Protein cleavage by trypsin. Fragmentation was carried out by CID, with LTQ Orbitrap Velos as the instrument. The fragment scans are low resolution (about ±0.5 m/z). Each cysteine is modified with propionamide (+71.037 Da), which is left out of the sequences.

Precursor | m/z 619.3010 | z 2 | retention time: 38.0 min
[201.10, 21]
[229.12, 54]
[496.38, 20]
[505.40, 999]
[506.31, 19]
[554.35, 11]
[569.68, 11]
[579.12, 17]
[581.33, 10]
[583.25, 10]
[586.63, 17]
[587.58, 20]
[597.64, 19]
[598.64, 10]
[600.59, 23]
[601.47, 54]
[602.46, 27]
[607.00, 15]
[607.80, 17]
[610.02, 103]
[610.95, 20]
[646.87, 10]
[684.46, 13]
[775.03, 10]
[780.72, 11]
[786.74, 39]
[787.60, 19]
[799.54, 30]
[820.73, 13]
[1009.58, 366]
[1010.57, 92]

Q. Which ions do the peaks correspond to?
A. 799.54 y7 | 1009.58 y9 | 505.40 y9++ | 229.12 b2 | 201.10 a2 | 610.02 p-H2O++ | 1010.57 y9 isotope

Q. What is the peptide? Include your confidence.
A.
- VEPLDTTDGYK, probability 99%

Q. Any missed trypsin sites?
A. No site was missed.

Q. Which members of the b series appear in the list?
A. b2.

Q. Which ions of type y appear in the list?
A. y7 and y9.

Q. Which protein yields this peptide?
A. Large ribosomal subunit assembly factor BipA (bipA, Q185Q6), residues 349 to 359.